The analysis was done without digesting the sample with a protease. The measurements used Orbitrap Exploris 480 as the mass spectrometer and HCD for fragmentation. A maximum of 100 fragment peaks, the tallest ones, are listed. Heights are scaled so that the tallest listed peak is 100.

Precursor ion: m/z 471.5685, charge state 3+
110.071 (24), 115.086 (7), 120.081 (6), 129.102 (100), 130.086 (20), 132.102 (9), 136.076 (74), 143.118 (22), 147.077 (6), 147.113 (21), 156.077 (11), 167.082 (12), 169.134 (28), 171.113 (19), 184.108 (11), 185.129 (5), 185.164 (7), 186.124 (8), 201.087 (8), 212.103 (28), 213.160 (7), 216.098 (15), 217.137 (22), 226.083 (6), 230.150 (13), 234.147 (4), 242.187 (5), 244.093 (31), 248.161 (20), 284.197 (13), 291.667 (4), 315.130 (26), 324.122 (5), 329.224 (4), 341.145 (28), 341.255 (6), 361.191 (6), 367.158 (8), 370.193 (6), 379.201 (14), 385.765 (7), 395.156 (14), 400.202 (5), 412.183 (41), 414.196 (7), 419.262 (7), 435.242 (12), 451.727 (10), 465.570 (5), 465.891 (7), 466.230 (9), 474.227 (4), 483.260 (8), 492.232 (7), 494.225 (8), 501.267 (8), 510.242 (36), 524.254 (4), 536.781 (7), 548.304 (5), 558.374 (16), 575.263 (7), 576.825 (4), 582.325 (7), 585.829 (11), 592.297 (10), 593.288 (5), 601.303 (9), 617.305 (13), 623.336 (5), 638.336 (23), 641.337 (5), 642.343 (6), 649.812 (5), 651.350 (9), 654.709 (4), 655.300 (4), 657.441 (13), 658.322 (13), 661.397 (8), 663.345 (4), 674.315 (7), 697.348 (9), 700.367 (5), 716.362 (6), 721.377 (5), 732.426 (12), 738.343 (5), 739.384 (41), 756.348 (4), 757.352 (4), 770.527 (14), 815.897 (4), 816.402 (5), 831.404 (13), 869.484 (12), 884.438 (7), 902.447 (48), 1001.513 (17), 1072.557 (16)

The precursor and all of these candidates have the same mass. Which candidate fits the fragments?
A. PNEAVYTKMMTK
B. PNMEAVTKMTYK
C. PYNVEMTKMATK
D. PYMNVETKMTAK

Answer: A
Matched ions (b and y): 18 for A, 4 for B, 4 for C and 2 for D.

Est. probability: 0.99
Labelled peaks:
129.102 y1-H2O
136.076 Y immonium
902.447 y7
739.384 y6
412.183 b4
510.242 y4
244.093 internal-NE
341.145 b3
212.103 b2
315.130 internal-NEA
638.336 y5
143.118 internal-AV-CO
147.113 y1
248.161 y2
130.086 y1-NH3
171.113 internal-AV
1001.513 y8
1072.557 y9
216.098 internal-NE-CO
379.201 y3
395.156 b4-NH3
230.150 y2-H2O
658.322 y11^2+
184.108 a2
451.727 y7^2+
592.297 y10-H2O^2+
466.230 precursor-NH3^3+ 13C
601.303 y10^2+
201.087 internal-EA
494.225 b5-NH3
674.315 b6
536.781 y9^2+
492.232 y4-H2O
414.196 internal-NEAV
884.438 y7-H2O
465.891 precursor-NH3^3+
361.191 y3-H2O
370.193 y6^2+
226.083 internal-NE-H2O
721.377 y6-H2O
649.812 y11-NH3^2+
324.122 b3-NH3
524.254 internal-YTKM
757.352 b7-H2O
Further peaks fit a co-eluting peptide: MERLSVDYGKKS, charge 3, m/z 471.58; its peaks: y2 234.147, y4 419.262, y5 582.325, b5 617.305, y6 697.348, b7 831.404